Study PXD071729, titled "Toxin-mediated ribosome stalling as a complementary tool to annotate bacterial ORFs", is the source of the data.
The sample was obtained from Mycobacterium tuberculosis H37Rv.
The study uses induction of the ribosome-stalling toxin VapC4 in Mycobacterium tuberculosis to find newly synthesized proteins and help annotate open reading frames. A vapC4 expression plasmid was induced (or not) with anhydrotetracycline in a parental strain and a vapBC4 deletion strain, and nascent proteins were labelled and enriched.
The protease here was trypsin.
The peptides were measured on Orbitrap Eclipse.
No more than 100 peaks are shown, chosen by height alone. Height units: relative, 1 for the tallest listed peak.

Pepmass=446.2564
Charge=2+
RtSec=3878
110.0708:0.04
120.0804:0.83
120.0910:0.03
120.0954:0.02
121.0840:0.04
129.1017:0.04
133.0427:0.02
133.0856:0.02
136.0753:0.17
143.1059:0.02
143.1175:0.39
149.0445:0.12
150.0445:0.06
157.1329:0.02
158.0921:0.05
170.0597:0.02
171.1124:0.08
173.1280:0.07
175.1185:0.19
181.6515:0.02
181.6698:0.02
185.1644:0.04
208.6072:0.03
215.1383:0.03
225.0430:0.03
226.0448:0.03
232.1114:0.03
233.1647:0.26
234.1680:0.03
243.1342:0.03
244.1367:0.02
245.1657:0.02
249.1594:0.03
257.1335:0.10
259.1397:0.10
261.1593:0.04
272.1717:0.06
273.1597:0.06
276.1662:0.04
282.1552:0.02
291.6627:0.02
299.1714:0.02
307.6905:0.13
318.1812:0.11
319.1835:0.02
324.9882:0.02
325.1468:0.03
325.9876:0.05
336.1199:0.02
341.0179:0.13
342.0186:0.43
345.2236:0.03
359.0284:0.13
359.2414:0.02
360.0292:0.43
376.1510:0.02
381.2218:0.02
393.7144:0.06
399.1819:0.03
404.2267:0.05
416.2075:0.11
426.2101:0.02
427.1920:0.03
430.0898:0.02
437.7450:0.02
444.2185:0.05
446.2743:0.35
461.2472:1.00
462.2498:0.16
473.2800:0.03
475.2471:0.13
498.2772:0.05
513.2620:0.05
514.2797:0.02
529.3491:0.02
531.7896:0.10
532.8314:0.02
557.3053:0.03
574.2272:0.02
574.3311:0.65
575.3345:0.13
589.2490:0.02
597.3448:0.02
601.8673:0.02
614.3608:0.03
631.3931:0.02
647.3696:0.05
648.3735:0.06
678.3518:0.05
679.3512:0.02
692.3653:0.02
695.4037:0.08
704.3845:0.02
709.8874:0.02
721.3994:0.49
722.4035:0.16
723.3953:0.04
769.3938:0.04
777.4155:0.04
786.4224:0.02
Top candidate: GLFLGQTR [99%]
Modifications: none
Mass error: +0.9 ppm
Cleavages seen: 6 of 7
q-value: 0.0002
From protein: Probable O-antigen/lipopolysaccharide transport ATP-binding protein ABC transporter RfbE (rfbE, P72047)
Protein's organism: Mycobacterium tuberculosis
Ion assignments:
| m/z | ion |
|---|---|
| 120.0804 | Imm-F |
| 121.0840 | Imm-F iso1 |
| 143.1175 | a2 |
| 158.0921 | y1-NH3 |
| 171.1124 | b2 |
| 175.1185 | y1 |
| 233.1647 | int LF-CO |
| 234.1680 | int LF-CO iso1 |
| 259.1397 | y2-NH3 |
| 261.1593 | int LF |
| 276.1662 | y2 |
| 299.1714 | int LGQ |
| 318.1812 | b3 |
| 319.1835 | b3 iso1 |
| 404.2267 | y3 |
| 437.7450 | precursor-NH3++ |
| 444.2185 | y4-NH3 |
| 461.2472 | y4 |
| 462.2498 | y4 iso1 |
| 557.3053 | y5-NH3 |
| 574.3311 | y5 |
| 575.3345 | y5 iso1 |
| 721.3994 | y6 |
| 722.4035 | y6 iso1 |
Probably co-isolated: C[Carbamidomethyl]VRPPILYGDVSRPR, charge 4, m/z 447.00; its peaks: y2 272.1717, b3 416.2075, b4 513.2620, b6 723.3953, y7 786.4224